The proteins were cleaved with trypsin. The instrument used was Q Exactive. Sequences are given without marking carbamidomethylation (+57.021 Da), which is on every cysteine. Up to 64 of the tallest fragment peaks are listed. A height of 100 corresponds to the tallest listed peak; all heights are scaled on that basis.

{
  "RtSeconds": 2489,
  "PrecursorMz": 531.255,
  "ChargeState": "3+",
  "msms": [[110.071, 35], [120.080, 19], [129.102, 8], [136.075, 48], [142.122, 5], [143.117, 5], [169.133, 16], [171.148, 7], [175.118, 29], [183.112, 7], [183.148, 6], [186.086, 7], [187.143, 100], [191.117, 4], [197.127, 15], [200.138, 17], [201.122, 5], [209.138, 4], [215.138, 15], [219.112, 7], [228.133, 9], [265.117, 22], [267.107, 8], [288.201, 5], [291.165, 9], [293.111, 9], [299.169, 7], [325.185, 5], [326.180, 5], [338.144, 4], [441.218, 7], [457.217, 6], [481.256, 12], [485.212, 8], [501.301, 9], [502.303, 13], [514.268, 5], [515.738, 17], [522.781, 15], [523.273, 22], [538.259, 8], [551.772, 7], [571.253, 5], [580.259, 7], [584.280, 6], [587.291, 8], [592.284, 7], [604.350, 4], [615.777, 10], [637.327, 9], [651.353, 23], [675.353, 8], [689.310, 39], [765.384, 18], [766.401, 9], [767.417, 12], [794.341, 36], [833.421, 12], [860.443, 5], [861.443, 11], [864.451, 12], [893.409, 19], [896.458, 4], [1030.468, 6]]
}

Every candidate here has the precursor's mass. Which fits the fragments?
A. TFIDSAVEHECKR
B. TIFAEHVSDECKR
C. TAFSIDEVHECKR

B, i.e. TIFAEHVSDECKR. The matched b and y ions number 3 for A, 10 for B and 2 for C.

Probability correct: 99%
Peak labels:
175.118: y1
592.284: y4
794.341: y6
893.409: y7
1030.468: y8
515.738: y8^2+
580.259: y9^2+
615.777: y10^2+
689.310: y11^2+
215.138: b2
571.253: y9-H2O^2+
197.127: b2-H2O
187.143: a2
191.117: internal-FA-CO
219.112: internal-FA
267.107: internal-EH
338.144: internal-AEH
485.212: internal-FAEH
110.071: Imm-H
120.080: Imm-F